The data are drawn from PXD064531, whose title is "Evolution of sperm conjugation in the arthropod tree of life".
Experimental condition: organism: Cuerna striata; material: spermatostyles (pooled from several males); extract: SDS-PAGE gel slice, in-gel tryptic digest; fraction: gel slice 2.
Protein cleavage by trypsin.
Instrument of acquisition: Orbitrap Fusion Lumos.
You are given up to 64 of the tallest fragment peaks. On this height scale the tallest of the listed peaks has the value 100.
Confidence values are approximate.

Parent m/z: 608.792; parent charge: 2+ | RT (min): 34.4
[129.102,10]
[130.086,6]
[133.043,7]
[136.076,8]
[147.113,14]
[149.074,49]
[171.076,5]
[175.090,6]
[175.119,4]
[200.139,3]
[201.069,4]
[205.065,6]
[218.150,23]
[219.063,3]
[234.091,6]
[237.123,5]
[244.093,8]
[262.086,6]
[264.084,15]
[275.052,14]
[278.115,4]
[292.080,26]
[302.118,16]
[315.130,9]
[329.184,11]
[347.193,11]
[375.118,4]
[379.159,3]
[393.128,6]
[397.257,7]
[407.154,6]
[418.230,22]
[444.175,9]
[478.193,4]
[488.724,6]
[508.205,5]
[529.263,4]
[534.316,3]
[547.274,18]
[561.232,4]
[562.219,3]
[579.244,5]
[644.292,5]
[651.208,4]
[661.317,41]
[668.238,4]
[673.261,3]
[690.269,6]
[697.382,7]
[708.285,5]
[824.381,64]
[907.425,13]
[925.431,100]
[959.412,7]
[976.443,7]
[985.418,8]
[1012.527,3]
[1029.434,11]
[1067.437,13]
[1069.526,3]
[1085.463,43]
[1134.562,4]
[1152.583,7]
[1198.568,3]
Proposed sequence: M[Oxidation]GSEVYHHLK, good, 90%
Chemical formula: C53H81N15O16S
Theoretical neutral mass: 1215.5706 Da
Share of listed intensity explained: 9%
Backbone bonds with an ion: 5 of 9
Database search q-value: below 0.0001
Fragment annotation: 147.113 [y1], 129.102 [y1-18], 136.076 [Y immonium], 697.382 [y5], 397.257 [y3], 205.065 [b2], 130.086 [y1-17], 534.316 [y4], 1012.527 [y8]
Likely also present: MC[Carbamidomethyl]TYNEAEAK, charge 2, m/z 608.75; its peaks: 218.150 [y2], 292.080 [b2], 347.193 [y3], 393.128 [b3], 418.230 [y4], 547.274 [y5], 661.317 [y6], 824.381 [y7], 925.431 [y8], 1085.463 [y9]